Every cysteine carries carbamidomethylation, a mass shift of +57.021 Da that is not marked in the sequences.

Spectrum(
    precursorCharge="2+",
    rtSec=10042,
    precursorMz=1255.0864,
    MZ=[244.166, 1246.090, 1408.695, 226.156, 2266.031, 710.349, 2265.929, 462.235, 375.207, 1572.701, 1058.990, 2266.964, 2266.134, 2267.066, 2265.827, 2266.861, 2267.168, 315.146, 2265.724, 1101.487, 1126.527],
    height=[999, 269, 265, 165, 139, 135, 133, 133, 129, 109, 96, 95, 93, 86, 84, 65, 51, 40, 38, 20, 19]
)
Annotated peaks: [(244.166, "y2"), (375.207, "y3"), (462.235, "y4"), (710.349, "y6"), (1408.695, "y12"), (1126.527, "y21^2"), (315.146, "b3"), (1101.487, "b11"), (1572.701, "b15"), (2266.031, "b21"), (226.156, "y2-18"), (1058.990, "b20-18^2"), (1246.090, "p-18^2")]
Shortlist:
  AWGATGAEELDGREENITFSMPK	probable
Modified residues: none | Molecular formula: C108H165N29O38S | Explained intensity: 80% | Cleavages seen: 8 of 22 | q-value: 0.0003 | Protein match: 4-hydroxy-3-methylbut-2-enyl diphosphate reductase (ispH, Q88Q89) | Position in protein: 285-307 | Organism: Pseudomonas putida | Residues the ladder does not order: A1-W2, A4-D11, G12-E15, N16-I17, T18-F19, P22-K23

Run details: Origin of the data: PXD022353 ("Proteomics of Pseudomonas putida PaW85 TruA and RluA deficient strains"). The analysed material came from Pseudomonas putida KT2440. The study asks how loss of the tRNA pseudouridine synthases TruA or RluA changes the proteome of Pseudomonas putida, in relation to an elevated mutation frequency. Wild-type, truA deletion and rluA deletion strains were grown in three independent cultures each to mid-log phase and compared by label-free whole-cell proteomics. The sample: strain: PaW85 (KT2440 isogenic); material: whole cells; genotype: rluA deletion; medium: M9 glucose + casamino acids; time: mid-log phase. Proteins were subjected to digestion with trypsin. Data acquired on LTQ Orbitrap XL.